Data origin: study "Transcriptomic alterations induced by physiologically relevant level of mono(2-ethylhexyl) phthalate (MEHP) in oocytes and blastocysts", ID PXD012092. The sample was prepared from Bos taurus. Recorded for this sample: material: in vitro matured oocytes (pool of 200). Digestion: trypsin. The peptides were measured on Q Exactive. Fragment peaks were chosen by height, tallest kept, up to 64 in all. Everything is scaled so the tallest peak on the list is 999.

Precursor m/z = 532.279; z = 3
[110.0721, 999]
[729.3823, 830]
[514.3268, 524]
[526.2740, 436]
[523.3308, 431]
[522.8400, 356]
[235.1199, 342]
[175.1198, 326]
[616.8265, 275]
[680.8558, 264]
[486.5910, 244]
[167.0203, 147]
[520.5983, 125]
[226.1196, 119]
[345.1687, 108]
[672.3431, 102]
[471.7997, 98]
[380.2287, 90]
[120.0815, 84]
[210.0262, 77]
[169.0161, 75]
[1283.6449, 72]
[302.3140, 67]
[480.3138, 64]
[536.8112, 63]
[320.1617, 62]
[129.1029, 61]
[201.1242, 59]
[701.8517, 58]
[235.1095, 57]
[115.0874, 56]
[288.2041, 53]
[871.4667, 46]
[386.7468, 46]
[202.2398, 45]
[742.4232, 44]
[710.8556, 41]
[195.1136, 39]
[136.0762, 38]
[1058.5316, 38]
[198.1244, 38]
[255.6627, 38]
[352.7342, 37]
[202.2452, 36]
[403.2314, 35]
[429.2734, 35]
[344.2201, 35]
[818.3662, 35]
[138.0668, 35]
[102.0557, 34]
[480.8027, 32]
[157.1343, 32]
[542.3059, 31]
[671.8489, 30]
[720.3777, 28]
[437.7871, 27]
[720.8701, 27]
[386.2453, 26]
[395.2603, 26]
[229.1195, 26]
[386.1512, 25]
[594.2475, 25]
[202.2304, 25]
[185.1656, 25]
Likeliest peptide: HPQC(+57.02)ALESLRLDR - 99%
Modifications: carbamidomethylation on C4
Elemental formula: C66H111N23O21S
Theoretical neutral mass: 1593.8046 Da
Intensity explained: 61%
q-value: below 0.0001
Protein: NACHT, LRR and PYD domains-containing protein 5 (NLRP5, Q647I9)
Residues: 762-774
Precursor neutral mass: 1593.815 Da
What each peak is: 102.06 = immonium E; 110.07 = immonium H; 175.12 = y1; 198.12 = internal PQ-CO; 201.12 = internal SL; 226.12 = internal PQ; 229.12 = internal LD; 235.12 = b2; 345.17 = b3-H2O; 380.23 = y6++; 386.15 = internal PQC(+57.02); 403.23 = y3; 486.59 = y12+++; 526.27 = parent-H2O+++; 536.81 = y9++; 542.31 = y4-NH3; 594.25 = b5; 616.83 = y10++; 671.85 = y11-H2O++; 672.34 = y11-NH3++; 680.86 = y11++; 701.85 = b12-H2O++; 710.86 = b12++; 720.38 = y12-H2O++; 720.87 = y12-NH3++; 729.38 = y12++; 742.42 = y6-NH3; 818.37 = b7-H2O; 871.47 = y7-NH3